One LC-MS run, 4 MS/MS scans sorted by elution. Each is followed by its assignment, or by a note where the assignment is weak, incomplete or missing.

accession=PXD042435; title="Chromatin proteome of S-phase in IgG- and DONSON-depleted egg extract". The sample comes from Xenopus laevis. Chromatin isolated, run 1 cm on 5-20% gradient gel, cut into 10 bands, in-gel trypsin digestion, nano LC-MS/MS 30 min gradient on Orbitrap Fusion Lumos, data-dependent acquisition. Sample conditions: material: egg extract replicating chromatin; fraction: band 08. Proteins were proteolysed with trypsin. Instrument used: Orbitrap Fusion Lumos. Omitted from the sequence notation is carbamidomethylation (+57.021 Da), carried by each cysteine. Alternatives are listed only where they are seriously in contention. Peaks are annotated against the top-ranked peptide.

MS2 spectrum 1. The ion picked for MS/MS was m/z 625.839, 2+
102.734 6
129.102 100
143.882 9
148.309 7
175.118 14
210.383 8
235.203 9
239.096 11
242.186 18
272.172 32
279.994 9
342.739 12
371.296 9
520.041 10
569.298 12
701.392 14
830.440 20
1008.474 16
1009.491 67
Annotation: no ion series assigned
Possible sequences: none found
Precursor neutral mass: 1249.663 Da

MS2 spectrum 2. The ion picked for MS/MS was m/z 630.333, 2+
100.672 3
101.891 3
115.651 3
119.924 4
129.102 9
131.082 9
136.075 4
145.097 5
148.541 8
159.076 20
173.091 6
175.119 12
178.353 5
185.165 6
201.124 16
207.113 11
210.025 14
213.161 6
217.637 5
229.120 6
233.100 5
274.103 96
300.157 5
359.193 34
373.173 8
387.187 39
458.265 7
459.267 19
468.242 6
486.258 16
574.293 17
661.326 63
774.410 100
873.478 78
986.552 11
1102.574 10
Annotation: y1 = 175.12, a4 = 359.19, b4 = 387.19, b5-H2O = 468.24, b5 = 486.26, y6 = 774.41, y7 = 873.48
Possible sequences:
- GDLTVNEKIDR	tentative, 40%
Precursor neutral mass: 1258.651 Da

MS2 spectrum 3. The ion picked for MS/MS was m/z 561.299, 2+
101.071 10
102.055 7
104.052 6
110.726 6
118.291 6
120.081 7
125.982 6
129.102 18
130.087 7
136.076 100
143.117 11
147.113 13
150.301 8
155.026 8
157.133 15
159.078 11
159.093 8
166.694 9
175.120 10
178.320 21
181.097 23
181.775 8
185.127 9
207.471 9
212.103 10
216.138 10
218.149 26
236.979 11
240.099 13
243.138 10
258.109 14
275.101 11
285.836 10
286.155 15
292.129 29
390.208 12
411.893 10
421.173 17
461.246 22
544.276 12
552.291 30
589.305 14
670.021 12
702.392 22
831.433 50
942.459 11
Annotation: no ion series assigned
Possible sequences: unidentified
Precursor neutral mass: 1120.583 Da

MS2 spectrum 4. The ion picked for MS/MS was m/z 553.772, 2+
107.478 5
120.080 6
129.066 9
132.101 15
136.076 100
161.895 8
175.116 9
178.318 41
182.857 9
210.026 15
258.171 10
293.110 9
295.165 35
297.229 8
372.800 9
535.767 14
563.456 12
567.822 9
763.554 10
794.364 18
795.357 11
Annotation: y1 = 132.10, immonium Y = 136.08, y2 = 295.17, b8-H2O = 794.36, b8-NH3 = 795.36
Possible sequences:
- QEGTPEGLYL	tentative, 60%
Precursor neutral mass: 1105.529 Da